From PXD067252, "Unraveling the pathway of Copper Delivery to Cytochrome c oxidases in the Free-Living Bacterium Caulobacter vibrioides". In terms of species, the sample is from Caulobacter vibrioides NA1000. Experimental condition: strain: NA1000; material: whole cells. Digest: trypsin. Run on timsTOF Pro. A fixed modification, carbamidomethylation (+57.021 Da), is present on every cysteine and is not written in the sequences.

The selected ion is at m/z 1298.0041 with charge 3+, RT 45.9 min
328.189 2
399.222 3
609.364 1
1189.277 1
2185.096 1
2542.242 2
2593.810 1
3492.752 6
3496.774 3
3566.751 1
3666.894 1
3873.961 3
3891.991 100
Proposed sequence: LDVAPISEIVDVVAADTFTRPIYAGNALETVQSSDSK (long shot) or LDVAPISDIVEVVAADTFTRPIYAGNALETVQSSDSK (long shot)
More than one sequence is compatible with the scan.
Measured neutral mass: 3890.990 Da
Fragment matches (first sequence): {"328.189": "b3+", "399.222": "b4+", "609.364": "b6+", "2542.242": "y24+", "3891.991": "prec+"}